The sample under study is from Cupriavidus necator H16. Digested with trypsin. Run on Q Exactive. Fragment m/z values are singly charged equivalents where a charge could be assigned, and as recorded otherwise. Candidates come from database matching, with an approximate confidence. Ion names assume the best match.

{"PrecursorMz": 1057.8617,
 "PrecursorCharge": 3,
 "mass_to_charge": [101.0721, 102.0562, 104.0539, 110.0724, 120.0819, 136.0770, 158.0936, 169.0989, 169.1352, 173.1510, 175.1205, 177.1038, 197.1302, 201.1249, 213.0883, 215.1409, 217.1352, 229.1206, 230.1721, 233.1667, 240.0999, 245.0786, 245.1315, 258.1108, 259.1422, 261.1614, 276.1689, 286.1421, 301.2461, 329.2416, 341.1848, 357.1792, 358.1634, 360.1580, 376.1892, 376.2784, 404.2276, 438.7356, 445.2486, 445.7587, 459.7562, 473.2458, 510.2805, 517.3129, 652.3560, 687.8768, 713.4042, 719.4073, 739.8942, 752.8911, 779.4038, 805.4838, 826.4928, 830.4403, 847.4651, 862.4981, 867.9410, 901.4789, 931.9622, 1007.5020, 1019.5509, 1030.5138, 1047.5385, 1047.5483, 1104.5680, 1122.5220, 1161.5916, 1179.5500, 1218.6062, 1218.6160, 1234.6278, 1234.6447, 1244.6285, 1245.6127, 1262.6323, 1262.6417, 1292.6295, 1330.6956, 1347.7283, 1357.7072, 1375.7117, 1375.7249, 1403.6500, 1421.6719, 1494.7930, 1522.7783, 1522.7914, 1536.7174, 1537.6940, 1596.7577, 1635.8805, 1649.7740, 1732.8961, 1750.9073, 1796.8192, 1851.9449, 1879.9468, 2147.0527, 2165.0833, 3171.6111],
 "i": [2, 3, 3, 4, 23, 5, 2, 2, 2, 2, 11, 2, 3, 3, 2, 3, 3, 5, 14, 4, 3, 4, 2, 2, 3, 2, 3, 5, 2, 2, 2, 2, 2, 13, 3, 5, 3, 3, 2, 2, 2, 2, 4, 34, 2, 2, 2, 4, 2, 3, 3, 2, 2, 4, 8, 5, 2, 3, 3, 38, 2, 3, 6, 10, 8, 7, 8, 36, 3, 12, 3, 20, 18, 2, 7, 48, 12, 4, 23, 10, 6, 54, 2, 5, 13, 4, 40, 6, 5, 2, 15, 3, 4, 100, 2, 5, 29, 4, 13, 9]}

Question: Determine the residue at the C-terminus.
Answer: Arginine, written R.

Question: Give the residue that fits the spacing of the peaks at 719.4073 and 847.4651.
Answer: The match is glutamine (Q): gap 128.0578, residue mass 128.0586.

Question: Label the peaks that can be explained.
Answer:
ion	m/z
b14	1750.9073
b12	1522.7914
y8	1007.5020
y10	1179.5500
y4	517.3129
b15	1879.9468
Imm-F	120.0819
a11	1347.7283
a10	1234.6447
b10-18	1244.6285
b13	1635.8805
whole tag	230.1721
b18	2165.0833
a12	1494.7930
int PFD	360.1580
y11	1292.6295
y1	175.1205
b11-18	1357.7072
b9	1161.5916
b5	847.4651
b8	1104.5680
y9	1122.5220
b10	1262.6323
b11	1375.7117
b7	1047.5385
y13	1536.7174
a15	1851.9449
y12	1421.6719
int LD	229.1206
int IGD	286.1421
b4	719.4073
b18-18	2147.0527
int DE	245.0786
int LF-28	233.1667
b5-17	830.4403
b14-18	1732.8961
y6	779.4038
y3	404.2276
b15-17^2	931.9622
int LD-28	201.1249
int TL-18	197.1302
int TL	215.1409
int FLD	376.1892
y7^2	438.7356
int PF-28	217.1352
b12-18^2	752.8911
y2	276.1689
b7-17	1030.5138
int EQ-18	240.0999
y14	1649.7740
Imm-M	104.0539
b6-17	901.4789
Imm-E	102.0562
y2-17	259.1422
y1-17	158.0936
int EQ	258.1108
int LF	261.1614
b6^2	459.7562
int LDE	358.1634
b10-17	1245.6127
Imm-Q	101.0721
y12-18	1403.6500
int PF	245.1315
a7	1019.5509
int DLQ	357.1792

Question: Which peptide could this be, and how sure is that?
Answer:
1) [TMT6plex]-GRFEQAEGGTLFLDEIGDMPFDLQTR (very strong)

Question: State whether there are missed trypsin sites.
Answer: Missed cleavage count: 1; located after R2.

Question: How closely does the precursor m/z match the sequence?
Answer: The calculated m/z equals 1057.8588; accordingly, the error equals +2.7 ppm.

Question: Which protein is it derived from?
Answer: DNA-binding transcriptional regulator NtrC (ntrC, Q0K993), residues 222 to 247.